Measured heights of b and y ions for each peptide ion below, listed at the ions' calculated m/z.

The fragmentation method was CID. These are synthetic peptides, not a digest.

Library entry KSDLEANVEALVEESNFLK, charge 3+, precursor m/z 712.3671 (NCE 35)
mass_to_charge=216.13, rel_int=0.003, id=b2
mass_to_charge=260.20, rel_int=0.040, id=y2
mass_to_charge=261.16, rel_int=0.034, id=y4^2
mass_to_charge=287.15, rel_int=0.005, id=b5^2
mass_to_charge=304.67, rel_int=0.004, id=y5^2
mass_to_charge=331.16, rel_int=0.026, id=b3
mass_to_charge=369.20, rel_int=0.024, id=y6^2
mass_to_charge=379.69, rel_int=0.019, id=b7^2
mass_to_charge=407.27, rel_int=0.106, id=y3
mass_to_charge=429.22, rel_int=0.052, id=b8^2
mass_to_charge=444.25, rel_int=0.017, id=b4
mass_to_charge=483.25, rel_int=0.107, id=y8^2
mass_to_charge=493.74, rel_int=0.062, id=b9^2
mass_to_charge=521.31, rel_int=0.268, id=y4
mass_to_charge=529.26, rel_int=0.204, id=b10^2
mass_to_charge=539.79, rel_int=0.086, id=y9^2
mass_to_charge=575.31, rel_int=0.154, id=y10^2
mass_to_charge=585.80, rel_int=0.409, id=b11^2
mass_to_charge=608.34, rel_int=0.230, id=y5
mass_to_charge=635.34, rel_int=0.711, id=b12^2
mass_to_charge=639.83, rel_int=0.100, id=y11^2
mass_to_charge=644.33, rel_int=0.207, id=b6
mass_to_charge=689.37, rel_int=0.324, id=y12^2
mass_to_charge=699.86, rel_int=0.871, id=b13^2
mass_to_charge=737.38, rel_int=1.000, id=y6
mass_to_charge=746.39, rel_int=0.100, id=y13^2
mass_to_charge=758.37, rel_int=0.076, id=b7
mass_to_charge=764.38, rel_int=0.244, id=b14^2
mass_to_charge=781.91, rel_int=0.096, id=y14^2
mass_to_charge=807.90, rel_int=0.385, id=b15^2
mass_to_charge=846.43, rel_int=0.125, id=y15^2
mass_to_charge=857.44, rel_int=0.087, id=b8
mass_to_charge=864.92, rel_int=0.193, id=b16^2
mass_to_charge=866.43, rel_int=0.456, id=y7
mass_to_charge=960.48, rel_int=0.124, id=y17^2
mass_to_charge=965.49, rel_int=0.200, id=y8
mass_to_charge=986.48, rel_int=0.188, id=b9
mass_to_charge=994.99, rel_int=0.939, id=b18^2
mass_to_charge=1004.00, rel_int=0.109, id=y18^2
mass_to_charge=1057.52, rel_int=0.115, id=b10
mass_to_charge=1078.58, rel_int=0.036, id=y9
mass_to_charge=1149.61, rel_int=0.024, id=y10
mass_to_charge=1170.60, rel_int=0.074, id=b11
mass_to_charge=1269.67, rel_int=0.038, id=b12
mass_to_charge=1278.66, rel_int=0.026, id=y11
mass_to_charge=1398.71, rel_int=0.004, id=b13
mass_to_charge=1804.93, rel_int=0.002, id=y16

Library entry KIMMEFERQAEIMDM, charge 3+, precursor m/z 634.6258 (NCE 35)
mass_to_charge=187.12, rel_int=0.002, id=b3^2
mass_to_charge=242.19, rel_int=0.022, id=b2
mass_to_charge=265.09, rel_int=0.208, id=y2
mass_to_charge=317.16, rel_int=0.005, id=b5^2
mass_to_charge=373.23, rel_int=0.026, id=b3
mass_to_charge=396.13, rel_int=0.093, id=y3
mass_to_charge=455.21, rel_int=0.039, id=b7^2
mass_to_charge=497.23, rel_int=0.239, id=y8^2
mass_to_charge=504.27, rel_int=0.083, id=b4
mass_to_charge=509.21, rel_int=0.159, id=y4
mass_to_charge=533.26, rel_int=0.047, id=b8^2
mass_to_charge=597.29, rel_int=0.049, id=b9^2
mass_to_charge=638.25, rel_int=0.002, id=y5
mass_to_charge=697.33, rel_int=0.331, id=b11^2
mass_to_charge=709.29, rel_int=0.038, id=y6
mass_to_charge=753.88, rel_int=0.852, id=b12^2
mass_to_charge=765.33, rel_int=0.114, id=y12^2
mass_to_charge=780.38, rel_int=0.037, id=b6
mass_to_charge=819.40, rel_int=1.000, id=b13^2
mass_to_charge=837.35, rel_int=0.100, id=y7
mass_to_charge=887.39, rel_int=0.431, id=y14^2
mass_to_charge=909.42, rel_int=0.049, id=b7
mass_to_charge=993.45, rel_int=0.057, id=y8
mass_to_charge=1065.52, rel_int=0.006, id=b8
mass_to_charge=1122.49, rel_int=0.013, id=y9
mass_to_charge=1398.60, rel_int=0.001, id=y11
mass_to_charge=1506.74, rel_int=0.001, id=b12

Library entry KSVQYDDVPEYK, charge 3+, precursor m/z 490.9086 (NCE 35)
mass_to_charge=147.11, rel_int=0.004, id=y1
mass_to_charge=158.10, rel_int=0.001, id=b3^2
mass_to_charge=216.13, rel_int=0.004, id=b2
mass_to_charge=220.11, rel_int=0.001, id=y3^2
mass_to_charge=222.13, rel_int=0.008, id=b4^2
mass_to_charge=268.64, rel_int=0.381, id=y4^2
mass_to_charge=303.67, rel_int=0.009, id=b5^2
mass_to_charge=310.18, rel_int=0.025, id=y2
mass_to_charge=315.20, rel_int=0.020, id=b3
mass_to_charge=318.17, rel_int=0.034, id=y5^2
mass_to_charge=361.18, rel_int=0.053, id=b6^2
mass_to_charge=375.69, rel_int=0.018, id=y6^2
mass_to_charge=418.69, rel_int=0.065, id=b7^2
mass_to_charge=433.20, rel_int=0.026, id=y7^2
mass_to_charge=439.22, rel_int=0.017, id=y3
mass_to_charge=443.26, rel_int=0.090, id=b4
mass_to_charge=468.23, rel_int=0.496, id=b8^2
mass_to_charge=514.73, rel_int=0.054, id=y8^2
mass_to_charge=516.75, rel_int=0.010, id=b9^2
mass_to_charge=536.27, rel_int=1.000, id=y4
mass_to_charge=578.76, rel_int=0.008, id=y9^2
mass_to_charge=581.27, rel_int=0.011, id=b10^2
mass_to_charge=606.32, rel_int=0.031, id=b5
mass_to_charge=628.30, rel_int=0.006, id=y10^2
mass_to_charge=635.34, rel_int=0.038, id=y5
mass_to_charge=662.81, rel_int=0.023, id=b11^2
mass_to_charge=671.81, rel_int=0.004, id=y11^2
mass_to_charge=721.35, rel_int=0.020, id=b6
mass_to_charge=750.37, rel_int=0.082, id=y6
mass_to_charge=836.38, rel_int=0.206, id=b7
mass_to_charge=865.39, rel_int=0.016, id=y7
mass_to_charge=935.45, rel_int=0.107, id=b8
mass_to_charge=1028.46, rel_int=0.003, id=y8
mass_to_charge=1156.52, rel_int=0.001, id=y9
mass_to_charge=1161.54, rel_int=0.001, id=b10

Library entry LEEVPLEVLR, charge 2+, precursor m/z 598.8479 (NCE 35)
mass_to_charge=175.12, rel_int=0.003, id=y1
mass_to_charge=243.13, rel_int=0.176, id=b2
mass_to_charge=288.20, rel_int=0.026, id=y2
mass_to_charge=315.20, rel_int=0.001, id=y5^2
mass_to_charge=363.73, rel_int=0.029, id=y6^2
mass_to_charge=372.18, rel_int=0.169, id=b3
mass_to_charge=387.27, rel_int=0.022, id=y3
mass_to_charge=413.26, rel_int=0.004, id=y7^2
mass_to_charge=471.24, rel_int=0.408, id=b4
mass_to_charge=477.78, rel_int=0.010, id=y8^2
mass_to_charge=516.31, rel_int=0.017, id=y4
mass_to_charge=542.31, rel_int=0.015, id=y9^2
mass_to_charge=568.30, rel_int=0.008, id=b5
mass_to_charge=629.40, rel_int=0.010, id=y5
mass_to_charge=681.38, rel_int=0.011, id=b6
mass_to_charge=726.45, rel_int=1.000, id=y6
mass_to_charge=810.42, rel_int=0.017, id=b7
mass_to_charge=825.52, rel_int=0.116, id=y7
mass_to_charge=909.49, rel_int=0.022, id=b8
mass_to_charge=954.56, rel_int=0.307, id=y8
mass_to_charge=1022.58, rel_int=0.014, id=b9
mass_to_charge=1083.60, rel_int=0.005, id=y9

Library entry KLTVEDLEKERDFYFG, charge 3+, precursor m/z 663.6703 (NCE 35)
mass_to_charge=223.11, rel_int=0.086, id=y2
mass_to_charge=242.19, rel_int=0.024, id=b2
mass_to_charge=286.18, rel_int=0.006, id=b5^2
mass_to_charge=343.23, rel_int=0.010, id=b3
mass_to_charge=386.17, rel_int=0.027, id=y3
mass_to_charge=400.23, rel_int=0.006, id=b7^2
mass_to_charge=442.30, rel_int=0.018, id=b4
mass_to_charge=464.75, rel_int=0.009, id=b8^2
mass_to_charge=467.21, rel_int=0.005, id=y7^2
mass_to_charge=531.26, rel_int=0.081, id=y8^2
mass_to_charge=533.24, rel_int=0.052, id=y4
mass_to_charge=571.34, rel_int=0.043, id=b5
mass_to_charge=593.32, rel_int=0.023, id=b10^2
mass_to_charge=595.78, rel_int=0.018, id=y9^2
mass_to_charge=648.27, rel_int=0.011, id=y5
mass_to_charge=652.32, rel_int=0.378, id=y10^2
mass_to_charge=671.37, rel_int=0.033, id=b11^2
mass_to_charge=686.37, rel_int=0.174, id=b6
mass_to_charge=709.83, rel_int=0.065, id=y11^2
mass_to_charge=728.89, rel_int=0.161, id=b12^2
mass_to_charge=774.35, rel_int=0.063, id=y12^2
mass_to_charge=799.46, rel_int=0.067, id=b7
mass_to_charge=802.42, rel_int=0.178, id=b13^2
mass_to_charge=804.37, rel_int=0.053, id=y6
mass_to_charge=823.89, rel_int=0.112, id=y13^2
mass_to_charge=883.95, rel_int=1.000, id=b14^2
mass_to_charge=928.50, rel_int=0.082, id=b8
mass_to_charge=930.95, rel_int=0.580, id=y15^2
mass_to_charge=933.41, rel_int=0.082, id=y7
mass_to_charge=957.49, rel_int=0.044, id=b15^2
mass_to_charge=1056.59, rel_int=0.011, id=b9
mass_to_charge=1061.51, rel_int=0.037, id=y8
mass_to_charge=1185.64, rel_int=0.001, id=b10
mass_to_charge=1190.55, rel_int=0.013, id=y9
mass_to_charge=1303.63, rel_int=0.006, id=y10
mass_to_charge=1341.74, rel_int=0.001, id=b11
mass_to_charge=1418.66, rel_int=0.003, id=y11
mass_to_charge=1456.76, rel_int=0.001, id=b12
mass_to_charge=1547.70, rel_int=0.001, id=y12
mass_to_charge=1646.77, rel_int=0.001, id=y13